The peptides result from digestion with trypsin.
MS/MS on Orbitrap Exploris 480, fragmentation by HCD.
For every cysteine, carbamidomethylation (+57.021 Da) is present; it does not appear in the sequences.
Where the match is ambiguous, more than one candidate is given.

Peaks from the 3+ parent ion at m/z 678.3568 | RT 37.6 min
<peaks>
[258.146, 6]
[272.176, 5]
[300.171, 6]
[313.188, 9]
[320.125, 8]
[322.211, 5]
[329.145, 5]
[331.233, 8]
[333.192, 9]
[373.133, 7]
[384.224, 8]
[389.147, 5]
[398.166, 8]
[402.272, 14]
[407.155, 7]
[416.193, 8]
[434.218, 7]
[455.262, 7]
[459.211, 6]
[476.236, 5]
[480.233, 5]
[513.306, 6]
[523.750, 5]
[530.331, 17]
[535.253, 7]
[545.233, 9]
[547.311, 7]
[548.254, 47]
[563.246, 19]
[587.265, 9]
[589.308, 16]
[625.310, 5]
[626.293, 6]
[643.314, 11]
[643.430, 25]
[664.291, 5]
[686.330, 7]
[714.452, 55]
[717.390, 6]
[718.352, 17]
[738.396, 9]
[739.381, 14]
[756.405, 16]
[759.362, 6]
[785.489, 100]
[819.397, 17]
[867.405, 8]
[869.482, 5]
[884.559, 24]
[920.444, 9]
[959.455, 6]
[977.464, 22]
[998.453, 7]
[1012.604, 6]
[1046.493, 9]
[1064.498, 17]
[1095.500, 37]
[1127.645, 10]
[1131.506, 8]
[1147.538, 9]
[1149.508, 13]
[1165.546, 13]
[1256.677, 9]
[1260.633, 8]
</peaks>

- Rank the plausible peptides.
  1. GDFSGVTLEDQVAALQALAK 0.99

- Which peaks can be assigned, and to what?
  785.489 is y8 | 714.452 is y7 | 884.559 is y9 | 563.246 is b6 | 530.331 is y5 | 402.272 is y4 | 1149.508 is b11 | 1127.645 is y11 | 545.233 is b6-H2O | 1256.677 is y12 | 313.188 is int(ALQ) | 384.224 is int(AALQ) | 331.233 is y3 | 320.125 is b3 | 1131.506 is b11-H2O | 535.253 is a6 | 373.133 is int(EDQ) | 407.155 is b4 | 459.211 is int(TLED) | 759.362 is b8-H2O | 513.306 is y5-NH3 | 1012.604 is y10 | 258.146 is int(GVT) | 664.291 is b7 | 389.147 is b4-H2O | 322.211 is y6++
Probable second peptide in the scan: INTQWLLTSGTTEANAWK, 3+, precursor 678.68. Ions: 333.192 is y2 | 589.308 is y5 | 718.352 is y6 | 756.405 is b6 | 819.397 is y7 | 920.444 is y8 | 977.464 is y9 | 1064.498 is y10 | 1165.546 is y11